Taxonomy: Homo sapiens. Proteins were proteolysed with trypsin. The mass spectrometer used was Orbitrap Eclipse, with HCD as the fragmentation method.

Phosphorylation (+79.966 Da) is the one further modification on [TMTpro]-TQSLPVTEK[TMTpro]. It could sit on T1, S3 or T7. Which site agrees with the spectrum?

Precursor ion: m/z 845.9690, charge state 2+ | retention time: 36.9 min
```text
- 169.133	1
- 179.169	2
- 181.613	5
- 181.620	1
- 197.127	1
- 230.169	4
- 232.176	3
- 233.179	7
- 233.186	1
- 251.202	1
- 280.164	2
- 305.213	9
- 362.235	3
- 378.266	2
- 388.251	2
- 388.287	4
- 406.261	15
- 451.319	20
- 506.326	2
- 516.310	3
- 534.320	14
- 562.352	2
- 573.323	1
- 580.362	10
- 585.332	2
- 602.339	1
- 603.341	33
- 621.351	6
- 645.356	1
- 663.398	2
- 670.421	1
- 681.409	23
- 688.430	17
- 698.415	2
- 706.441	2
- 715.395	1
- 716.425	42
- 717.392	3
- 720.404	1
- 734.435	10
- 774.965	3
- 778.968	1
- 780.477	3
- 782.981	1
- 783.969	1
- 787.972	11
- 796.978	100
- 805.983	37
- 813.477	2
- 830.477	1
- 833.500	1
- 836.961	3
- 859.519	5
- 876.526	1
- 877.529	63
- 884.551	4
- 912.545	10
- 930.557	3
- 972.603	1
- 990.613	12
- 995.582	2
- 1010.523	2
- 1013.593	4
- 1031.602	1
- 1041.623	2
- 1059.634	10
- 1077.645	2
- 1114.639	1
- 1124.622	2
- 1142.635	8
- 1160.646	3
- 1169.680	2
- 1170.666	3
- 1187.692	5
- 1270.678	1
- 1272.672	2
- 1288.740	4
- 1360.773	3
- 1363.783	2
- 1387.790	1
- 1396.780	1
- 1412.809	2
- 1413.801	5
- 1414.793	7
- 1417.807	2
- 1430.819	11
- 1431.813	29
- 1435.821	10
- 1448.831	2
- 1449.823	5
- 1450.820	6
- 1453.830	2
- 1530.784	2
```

The assignment to S3 agrees with b1+ at 406.261 and b2+ at 534.320, while the assignment to T1 does not. On the basis of y3+ at 681.409, y5+ at 877.529 and y6+ at 990.613, the site that fits is S3, not T7. Answer: S3 ([TMTpro]-TQS[Phospho]LPVTEK[TMTpro]).

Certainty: 99%
Fragment annotation:
mz,ion
796.978,prec-H3PO4++
877.529,y5+
716.425,b4-H3PO4+
603.341,b3-H3PO4+
681.409,y3+
451.319,y1+
406.261,b1+
534.320,b2+
990.613,y6+
912.545,b6-H3PO4+
580.362,y2+
1059.634,y7-H3PO4+
305.213,cleaved tag
1142.635,b8-H3PO4+
859.519,y5-H2O+
1187.692,y8-H3PO4+
1013.593,b7-H3PO4+
780.477,y4+
836.961,prec-H2O++
516.310,b2-H2O+
378.266,a1+
562.352,y2-H2O+
506.326,a2+
663.398,y3-H2O+
1010.523,b6+
813.477,b5-H3PO4+
169.133,internal-PV-CO
972.603,y6-H2O+
197.127,internal-PV